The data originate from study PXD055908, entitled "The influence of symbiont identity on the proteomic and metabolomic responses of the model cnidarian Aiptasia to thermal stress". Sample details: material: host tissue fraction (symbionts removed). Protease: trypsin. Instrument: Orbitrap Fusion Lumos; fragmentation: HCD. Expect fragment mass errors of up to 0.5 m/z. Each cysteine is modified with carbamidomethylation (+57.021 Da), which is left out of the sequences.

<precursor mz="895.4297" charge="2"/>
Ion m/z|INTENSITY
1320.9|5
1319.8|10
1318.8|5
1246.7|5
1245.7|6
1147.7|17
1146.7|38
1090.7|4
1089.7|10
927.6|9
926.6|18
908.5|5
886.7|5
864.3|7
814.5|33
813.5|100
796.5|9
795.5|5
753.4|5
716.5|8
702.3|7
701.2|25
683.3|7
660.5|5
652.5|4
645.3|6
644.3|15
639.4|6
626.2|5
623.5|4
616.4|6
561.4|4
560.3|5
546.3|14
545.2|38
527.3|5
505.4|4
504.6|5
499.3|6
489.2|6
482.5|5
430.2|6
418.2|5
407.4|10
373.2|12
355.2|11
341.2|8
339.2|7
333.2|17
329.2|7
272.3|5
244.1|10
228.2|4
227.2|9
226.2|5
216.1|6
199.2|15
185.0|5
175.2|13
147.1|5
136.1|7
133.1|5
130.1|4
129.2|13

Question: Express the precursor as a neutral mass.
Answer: Neutral mass: 1788.845 Da; formula: (m/z − 1.00728) × 2.

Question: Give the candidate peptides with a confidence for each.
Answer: [Gln->pyro-Glu]-QTCGDVGYIPGLKQDR, 99%

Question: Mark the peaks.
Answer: 175.2 is y1, 418.2 is y3, 716.5 is y6, 813.5 is y7, 926.6 is y8, 1089.7 is y9, 1146.7 is y10, 1245.7 is y11, 623.5 is y11++, 373.2 is b3, 430.2 is b4, 545.2 is b5, 644.3 is b6, 701.2 is b7, 864.3 is b8, 272.3 is y2-H2O, 795.5 is y7-H2O, 796.5 is y7-NH3, 908.5 is y8-H2O, 355.2 is b3-H2O, 527.3 is b5-H2O, 626.2 is b6-H2O, 683.3 is b7-H2O, 616.4 is a6, 886.7 is prec-H2O++, 136.1 is imm Y, 645.3 is b6 isotope, 702.3 is b7 isotope, 814.5 is y7 isotope, 927.6 is y8 isotope, 1090.7 is y9 isotope, 1147.7 is y10 isotope, 1246.7 is y11 isotope

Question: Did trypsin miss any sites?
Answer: Missed after K13; count 1.

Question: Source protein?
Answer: Uncharacterized protein (A0A913X0D5), residues 188 to 203; the same sequence is also encoded elsewhere (other genes: 1).